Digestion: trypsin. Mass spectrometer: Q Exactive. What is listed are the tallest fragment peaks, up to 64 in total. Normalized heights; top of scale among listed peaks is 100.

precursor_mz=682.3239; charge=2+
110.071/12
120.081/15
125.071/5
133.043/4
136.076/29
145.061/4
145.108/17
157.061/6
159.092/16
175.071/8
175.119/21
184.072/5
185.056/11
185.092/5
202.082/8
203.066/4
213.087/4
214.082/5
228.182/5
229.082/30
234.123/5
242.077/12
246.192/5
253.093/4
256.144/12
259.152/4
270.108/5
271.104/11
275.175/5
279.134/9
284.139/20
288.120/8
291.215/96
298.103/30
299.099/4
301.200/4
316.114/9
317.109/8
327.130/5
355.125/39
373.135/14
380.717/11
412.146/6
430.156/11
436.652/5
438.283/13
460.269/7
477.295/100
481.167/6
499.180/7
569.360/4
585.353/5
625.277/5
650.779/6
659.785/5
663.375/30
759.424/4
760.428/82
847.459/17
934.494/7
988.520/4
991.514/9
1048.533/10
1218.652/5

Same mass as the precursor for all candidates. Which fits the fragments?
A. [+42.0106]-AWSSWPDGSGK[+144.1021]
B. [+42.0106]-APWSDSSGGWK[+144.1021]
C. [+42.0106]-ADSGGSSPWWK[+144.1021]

Answer: C, [+42.0106]-ADSGGSSPWWK[+144.1021]. Compare the matched b and y ions: 1 for A, 2 for B and 12 for C.

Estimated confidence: 99%
Assignments: 145.061 = int(SG), 145.108 = tag ion, 157.061 = int(SS-H2O), 159.092 = imm. W, 175.071 = int(SS), 184.072 = int(SGG-H2O), 185.056 = int(DS-H2O), 185.092 = int(SP), 202.082 = int(SGG), 203.066 = int(DS), 229.082 = b2, 256.144 = int(PW-CO), 284.139 = int(PW), 288.120 = a3, 291.215 = y1, 298.103 = b3-H2O, 316.114 = b3, 317.109 = int(DSGG), 355.125 = b4-H2O, 373.135 = b4, 412.146 = b5-H2O, 430.156 = b5, 460.269 = y2-NH3, 477.295 = y2, 499.180 = b6-H2O, 663.375 = y3, 760.428 = y4, 847.459 = y5, 934.494 = y6, 991.514 = y7, 1048.533 = y8